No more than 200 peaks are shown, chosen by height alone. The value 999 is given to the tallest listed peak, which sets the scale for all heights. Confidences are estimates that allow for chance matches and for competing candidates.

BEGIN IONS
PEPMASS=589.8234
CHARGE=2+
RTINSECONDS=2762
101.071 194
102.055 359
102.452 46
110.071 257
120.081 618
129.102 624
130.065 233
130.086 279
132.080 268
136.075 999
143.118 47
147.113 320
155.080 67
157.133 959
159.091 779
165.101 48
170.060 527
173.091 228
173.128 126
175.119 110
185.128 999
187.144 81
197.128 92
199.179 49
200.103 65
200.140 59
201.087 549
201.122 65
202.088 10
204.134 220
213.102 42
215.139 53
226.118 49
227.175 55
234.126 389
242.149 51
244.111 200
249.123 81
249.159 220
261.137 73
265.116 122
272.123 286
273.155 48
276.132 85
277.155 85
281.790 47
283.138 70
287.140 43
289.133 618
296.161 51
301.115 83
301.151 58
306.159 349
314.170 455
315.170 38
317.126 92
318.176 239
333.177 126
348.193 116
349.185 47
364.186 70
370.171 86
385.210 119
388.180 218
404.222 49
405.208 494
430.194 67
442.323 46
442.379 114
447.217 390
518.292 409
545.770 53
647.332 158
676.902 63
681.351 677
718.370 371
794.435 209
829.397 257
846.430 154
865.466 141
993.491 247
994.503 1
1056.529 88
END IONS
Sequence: LAEALYLSNGK
Match confidence: 0.99
Chemical formula: C53H87N13O17 | Mass error: -1.7 ppm | Bond coverage: 9 of 10 | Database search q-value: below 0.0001 | Protein: Cytochrome c-type biogenesis protein H TPR domain-containing protein (HMPREF9195_01788, A0AA87NQN6) | Residues: 544-554
Ions assigned: 102.055 is immonium E, 129.102 is y1-H2O+, 130.086 is y1-NH3+, 136.075 is immonium Y, 147.113 is y1+, 157.133 is a2+, 185.128 is b2+, 204.134 is y2+, 272.123 is internal-AEA, 296.161 is b3-H2O+, 301.151 is y3-NH3+, 314.170 is b3+, 315.170 is b3+ 13C, 318.176 is y3+, 348.193 is internal-ALY, 364.186 is internal-YLS, 385.210 is b4+, 388.180 is y4-NH3+, 405.208 is y4+, 518.292 is y5+, 681.351 is y6+, 794.435 is y7+, 865.466 is y8+

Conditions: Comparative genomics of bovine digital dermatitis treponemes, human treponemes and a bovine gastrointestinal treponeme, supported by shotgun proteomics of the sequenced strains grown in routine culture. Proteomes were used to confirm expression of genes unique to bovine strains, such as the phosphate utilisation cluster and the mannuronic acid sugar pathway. Recorded for this sample: material: cell pellet. Proteolysis was carried out with trypsin. Which instrument? Q Exactive.